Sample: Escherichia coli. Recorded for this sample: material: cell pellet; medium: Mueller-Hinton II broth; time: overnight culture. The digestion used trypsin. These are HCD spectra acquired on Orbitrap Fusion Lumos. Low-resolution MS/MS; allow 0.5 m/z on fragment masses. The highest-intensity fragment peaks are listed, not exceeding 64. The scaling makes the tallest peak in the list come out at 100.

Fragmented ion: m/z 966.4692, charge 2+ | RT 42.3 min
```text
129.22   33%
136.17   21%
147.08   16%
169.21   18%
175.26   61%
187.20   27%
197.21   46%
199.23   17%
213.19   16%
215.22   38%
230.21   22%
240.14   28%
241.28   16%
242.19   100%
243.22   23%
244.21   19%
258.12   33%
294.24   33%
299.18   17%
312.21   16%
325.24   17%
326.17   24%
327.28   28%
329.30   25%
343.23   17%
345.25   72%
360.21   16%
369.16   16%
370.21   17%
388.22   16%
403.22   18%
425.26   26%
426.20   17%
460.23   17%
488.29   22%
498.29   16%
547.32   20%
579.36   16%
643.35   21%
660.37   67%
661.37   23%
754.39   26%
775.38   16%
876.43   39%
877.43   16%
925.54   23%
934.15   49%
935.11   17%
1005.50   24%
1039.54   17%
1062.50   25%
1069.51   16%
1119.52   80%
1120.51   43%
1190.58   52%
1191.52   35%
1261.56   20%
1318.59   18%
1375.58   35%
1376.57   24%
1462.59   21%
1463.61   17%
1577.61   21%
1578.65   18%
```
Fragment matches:
y1 +R	175.26
y3 +AV	345.25
y4 +D	460.23
y5 +S	547.32
y6 +L	660.37
y7 +D	775.38
y8 +T	876.43
y9 +E	1005.50
y10 +G	1062.50
y11 +G	1119.52
y12 +A	1190.58
y13 +A	1261.56
y14 +G	1318.59
y15 +G	1375.58
y16 +S	1462.59
y17 +N(deam)	1577.61
b2 +AG	129.22
b3 +L	242.19
b13-NH3	1039.54
a4 or y3-H2O	327.28
a8 or y6-NH3	643.35
y6 13C	661.37
y8 13C	877.43
y11 13C	1120.51
y12 13C	1191.52
y15 13C	1376.57
y16 13C	1463.61
y17 13C	1578.65
Match: AGLIN(deam)SGGAAGGETDLSDAVR [90%]
Formula: C78H130N24O33
Matched intensity: 55%
Taxon: Escherichia coli
Measured neutral mass: 1930.924 Da
Order taken from the database: A1-G2, A19-V20